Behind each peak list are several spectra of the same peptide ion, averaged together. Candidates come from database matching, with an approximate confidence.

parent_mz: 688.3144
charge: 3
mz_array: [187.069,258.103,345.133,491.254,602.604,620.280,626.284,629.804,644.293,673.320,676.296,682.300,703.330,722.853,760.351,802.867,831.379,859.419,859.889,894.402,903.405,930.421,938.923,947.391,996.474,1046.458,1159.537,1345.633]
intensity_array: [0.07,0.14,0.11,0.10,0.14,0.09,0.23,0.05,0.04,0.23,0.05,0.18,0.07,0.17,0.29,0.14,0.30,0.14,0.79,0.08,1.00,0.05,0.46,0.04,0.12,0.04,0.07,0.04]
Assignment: DAASGGC(+57.02)VSVYHVGPDGWTK, 99%
Modified residues: carbamidomethylation on C7 | Backbone bonds with an ion: 14 of 19 | Residues the ladder does not order: D1-A2, P15-D16, G17-K20
Ion assignments: y17++ 903.41; y16++ 859.89; y18++ 938.92; y15++ 831.38; y7 760.35; y18+++ 626.28; y12++ 673.32; p-H2O+++ 682.30; y13++ 722.85; y17+++ 602.60; y14++ 802.87; y8 859.42; b3 258.10; y9 996.47; b4 345.13; y4 491.25; y17-H2O++ 894.40; y10 1159.54; y6 703.33; b2 187.07; y11++ 629.80; y12 1345.63

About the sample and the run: The biological material was derived from Zea mays. MS/MS fragmentation: CID.